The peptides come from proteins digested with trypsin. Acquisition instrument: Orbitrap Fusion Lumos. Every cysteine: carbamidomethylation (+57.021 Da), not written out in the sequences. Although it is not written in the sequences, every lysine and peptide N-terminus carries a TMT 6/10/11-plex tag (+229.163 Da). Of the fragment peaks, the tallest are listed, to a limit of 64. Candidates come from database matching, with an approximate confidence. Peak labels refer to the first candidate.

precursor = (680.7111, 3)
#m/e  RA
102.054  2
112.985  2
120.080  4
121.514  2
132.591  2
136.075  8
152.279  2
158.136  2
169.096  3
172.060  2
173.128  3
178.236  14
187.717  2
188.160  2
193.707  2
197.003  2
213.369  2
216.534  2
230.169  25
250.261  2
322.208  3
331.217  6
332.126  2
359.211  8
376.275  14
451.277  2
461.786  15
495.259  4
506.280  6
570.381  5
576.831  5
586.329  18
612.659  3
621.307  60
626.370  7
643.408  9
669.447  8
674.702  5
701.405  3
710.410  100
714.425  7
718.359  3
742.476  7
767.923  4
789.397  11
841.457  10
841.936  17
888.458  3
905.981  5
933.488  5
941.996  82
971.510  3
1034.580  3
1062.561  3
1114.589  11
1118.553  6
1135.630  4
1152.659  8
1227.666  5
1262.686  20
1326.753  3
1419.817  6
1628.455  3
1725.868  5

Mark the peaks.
[(376.28, "y1 +K"), (461.79, "y5^2"), (1152.66, "y7 +TE"), (576.83, "y7^2"), (626.37, "y8^2 +V"), (1419.82, "y10 +PA"), (710.41, "y10^2"), (767.92, "y11^2 +D"), (841.46, "y12^2 +F"), (359.21, "b1 +E"), (506.28, "b2 +F"), (621.31, "b3 +D"), (718.36, "b4 +P"), (789.40, "b5 +A"), (888.46, "b6 +V"), (1118.55, "b8 +TE"), (643.41, "y3-17"), (322.21, "y3-17^2"), (742.48, "y4-17"), (1034.58, "y6-17"), (1135.63, "y7-17"), (701.41, "y10-18^2"), (971.51, "b7-18"), (331.22, "a1"), (674.70, "precursor-18^3"), (169.10, "int PA"), (102.05, "immonium E"), (120.08, "immonium F"), (136.08, "immonium Y"), (230.17, "cleaved tag")]

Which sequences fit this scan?
EFDPAVTEYVQRK [99%]

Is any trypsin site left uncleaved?
Yes, 1: after R12.

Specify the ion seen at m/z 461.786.
The ion y5^2 accounts for m/z 461.786: the last 5 residues (YVQRK), charge 2+.